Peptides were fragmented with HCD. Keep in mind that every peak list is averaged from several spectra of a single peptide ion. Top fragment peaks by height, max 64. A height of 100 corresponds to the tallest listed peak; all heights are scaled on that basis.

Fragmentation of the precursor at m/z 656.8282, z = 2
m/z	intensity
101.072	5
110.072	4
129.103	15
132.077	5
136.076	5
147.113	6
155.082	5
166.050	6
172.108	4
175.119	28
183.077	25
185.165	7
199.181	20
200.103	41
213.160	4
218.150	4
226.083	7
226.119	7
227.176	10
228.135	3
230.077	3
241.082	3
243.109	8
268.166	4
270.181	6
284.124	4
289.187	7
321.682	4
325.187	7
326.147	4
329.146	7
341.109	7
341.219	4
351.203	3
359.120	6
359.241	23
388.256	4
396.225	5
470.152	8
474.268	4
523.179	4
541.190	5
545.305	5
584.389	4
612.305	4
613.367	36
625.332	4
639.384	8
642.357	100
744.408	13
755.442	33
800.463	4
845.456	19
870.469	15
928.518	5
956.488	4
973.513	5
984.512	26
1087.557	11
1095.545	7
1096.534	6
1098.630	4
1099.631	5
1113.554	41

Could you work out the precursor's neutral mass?
Result 1311.642 Da; calc: (m/z − 1.00728) × 2.

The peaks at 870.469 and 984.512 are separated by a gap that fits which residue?
A gap of 114.043 fits asparagine (N), residue mass 114.043.

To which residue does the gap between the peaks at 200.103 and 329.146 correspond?
The residue mass of glutamate (E) is 129.043, which matches the gap of 129.043.

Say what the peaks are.
642.357 (y6), 200.103 (b2), 1113.554 (y10), 755.442 (y7), 175.119 (y1), 984.512 (y9), 183.077 (b2-NH3), 359.241 (y3), 870.469 (y8), 329.146 (b3), 1095.545 (y10-H2O), 341.109 (internal END-H2O), 359.120 (internal END), 1096.534 (y10-NH3), 545.305 (y5), 541.190 (b5-NH3), 101.072 (imm(Q)), 625.332 (y6-NH3), 474.268 (y4), 612.305 (y11-H2O(2+)), 172.108 (a2), 321.682 (y6(2+)), 284.124 (internal PAD), 230.077 (internal ND)

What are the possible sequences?
AQENDLPADALR
Chance of being right: 99%

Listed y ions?
y1, y3, y4, y5, y6, y7, y8, y9 and y10.